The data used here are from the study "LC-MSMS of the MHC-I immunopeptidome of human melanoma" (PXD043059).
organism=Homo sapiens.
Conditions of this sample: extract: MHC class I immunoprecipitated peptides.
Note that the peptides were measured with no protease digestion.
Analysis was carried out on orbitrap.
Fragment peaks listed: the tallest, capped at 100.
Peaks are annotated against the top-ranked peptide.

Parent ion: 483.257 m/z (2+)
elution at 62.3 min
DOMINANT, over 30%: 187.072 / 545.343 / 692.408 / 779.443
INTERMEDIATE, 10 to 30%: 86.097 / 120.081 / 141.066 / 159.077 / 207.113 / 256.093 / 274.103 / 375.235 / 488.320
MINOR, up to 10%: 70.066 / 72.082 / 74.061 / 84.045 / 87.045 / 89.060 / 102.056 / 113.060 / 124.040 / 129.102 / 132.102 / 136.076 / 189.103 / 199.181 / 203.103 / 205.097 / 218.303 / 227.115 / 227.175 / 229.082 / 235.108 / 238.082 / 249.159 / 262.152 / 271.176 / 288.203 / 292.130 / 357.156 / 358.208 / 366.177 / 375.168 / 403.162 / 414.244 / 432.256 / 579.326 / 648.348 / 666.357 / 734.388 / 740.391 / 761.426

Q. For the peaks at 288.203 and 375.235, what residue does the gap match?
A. The distance between the peaks is 87.032, which fits the residue mass of serine (S), 87.032.

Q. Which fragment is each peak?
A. {"y1+ +I": 132.102, "y2+ +R": 288.203, "y3+ +S": 375.235, "y4+ +I": 488.320, "y5+ +G": 545.343, "y6+ +F": 692.408, "y7+ +S": 779.443, "b2+ +GE": 187.072, "b3+ +S": 274.103, "y2-NH3+": 271.176, "y3-NH3+": 358.208, "y7-H2O+": 761.426, "b3-H2O+": 256.093, "b4-H2O+": 403.162, "a2+": 159.077, "int. FG": 205.097, "int. SF-CO": 207.113, "int. SF": 235.108, "int. SFG": 292.130, "int. GISR": 414.244, "immonium E-H2O": 84.045, "immonium L/I": 86.097, "immonium E": 102.056, "immonium F": 120.081}

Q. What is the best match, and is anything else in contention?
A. GESFGISRI
P(correct): 0.99

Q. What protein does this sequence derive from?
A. Sorting nexin-14 (SNX14, Q9Y5W7), residues 498 to 506.

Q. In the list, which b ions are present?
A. b2 and b3.